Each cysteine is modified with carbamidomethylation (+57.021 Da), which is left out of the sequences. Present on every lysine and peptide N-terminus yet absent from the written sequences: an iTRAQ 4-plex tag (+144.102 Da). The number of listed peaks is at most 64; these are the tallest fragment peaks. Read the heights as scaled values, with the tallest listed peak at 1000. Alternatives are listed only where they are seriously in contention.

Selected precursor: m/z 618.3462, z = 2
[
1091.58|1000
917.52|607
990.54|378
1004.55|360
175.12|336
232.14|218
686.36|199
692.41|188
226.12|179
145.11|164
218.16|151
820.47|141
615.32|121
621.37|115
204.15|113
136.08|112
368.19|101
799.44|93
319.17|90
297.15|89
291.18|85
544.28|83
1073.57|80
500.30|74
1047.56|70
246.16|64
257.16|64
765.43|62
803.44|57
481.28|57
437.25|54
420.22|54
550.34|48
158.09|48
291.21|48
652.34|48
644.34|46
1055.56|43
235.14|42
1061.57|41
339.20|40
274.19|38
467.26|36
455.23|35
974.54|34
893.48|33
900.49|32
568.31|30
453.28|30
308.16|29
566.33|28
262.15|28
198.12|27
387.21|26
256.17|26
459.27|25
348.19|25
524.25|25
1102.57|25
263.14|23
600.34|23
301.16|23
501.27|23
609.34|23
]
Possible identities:
  SSPQAALYVR (99%)
Modified residues: only the fixed ones
Chemical formula: C52[13C]3H90N15[15N]O16
Monoisotopic mass: 1234.6792 Da
Explained intensity: 63%
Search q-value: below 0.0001
Species: Mus musculus
Neutral mass: 1234.678 Da
Annotation:
ion	m/z
imm(Y)	136.08
cleaved tag	145.11
y1-NH3	158.09
y1	175.12
internal PQ-CO	198.12
a1	204.15
internal PQ	226.12
b1	232.14
internal YV-CO	235.14
internal AAL	256.17
y2-NH3	257.16
internal YV	263.14
y2	274.19
a2	291.18
internal PQA	297.15
b2-H2O	301.16
b2	319.17
internal ALY	348.19
internal PQAA	368.19
y3-NH3	420.22
y3	437.25
y8(2+)	459.27
internal PQAAL	481.28
b4	544.28
y4	550.34
p-H2O(2+)	609.34
b5	615.32
y5	621.37
internal PQAALY	644.34
b6	686.36
y6	692.41
b7	799.44
y7-NH3	803.44
y7	820.47
y8-NH3	900.49
y8	917.52
y9	1004.55
b9	1061.57

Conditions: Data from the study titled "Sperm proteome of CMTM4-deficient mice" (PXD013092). Species of origin: Mus musculus. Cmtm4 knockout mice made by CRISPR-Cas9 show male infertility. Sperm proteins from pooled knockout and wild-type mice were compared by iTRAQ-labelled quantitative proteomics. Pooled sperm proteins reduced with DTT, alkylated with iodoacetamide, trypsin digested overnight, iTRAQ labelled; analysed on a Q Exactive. The sample: material: sperm; itraq mix: Cmtm4 knockout and wild type. Cleavage enzyme: trypsin. The data come from Q Exactive.